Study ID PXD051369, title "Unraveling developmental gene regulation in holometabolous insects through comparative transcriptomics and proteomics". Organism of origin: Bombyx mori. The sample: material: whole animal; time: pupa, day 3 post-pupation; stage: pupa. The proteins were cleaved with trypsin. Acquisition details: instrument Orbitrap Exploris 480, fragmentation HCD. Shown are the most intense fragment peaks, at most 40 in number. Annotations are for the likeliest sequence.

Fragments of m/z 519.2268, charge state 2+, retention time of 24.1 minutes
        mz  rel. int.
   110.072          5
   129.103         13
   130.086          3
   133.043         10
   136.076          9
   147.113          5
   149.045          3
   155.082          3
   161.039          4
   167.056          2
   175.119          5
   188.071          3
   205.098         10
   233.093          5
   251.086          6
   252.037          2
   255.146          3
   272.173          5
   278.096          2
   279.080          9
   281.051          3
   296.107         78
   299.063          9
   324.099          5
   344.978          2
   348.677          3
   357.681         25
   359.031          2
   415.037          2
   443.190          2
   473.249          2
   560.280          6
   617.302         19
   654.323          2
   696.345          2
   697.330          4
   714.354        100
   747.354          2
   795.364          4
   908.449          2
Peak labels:
175.12,y1 +R
272.17,y2 +P
473.25,y4 +SN
560.28,y5 +S
617.30,y6 +G
714.35,y7 +P
357.68,y7++
324.10,b2 +C[Carbamidomethyl]Y
255.15,y2-NH3
696.35,y7-H2O
697.33,y7-NH3
348.68,y7-H2O++
133.04,a1
296.11,a2
155.08,internal-PG
443.19,internal-PGSSN
136.08,Imm-Y
Match: C[Carbamidomethyl]YPGSSNPR, 0.99
Mods: carbamidomethylation on C1
Calculated monoisotopic mass: 1036.4396 Da
Explained intensity: 74%
Precursor neutral mass: 1036.439 Da
Order not fixed by the main ion series: C1-Y2, S6-N7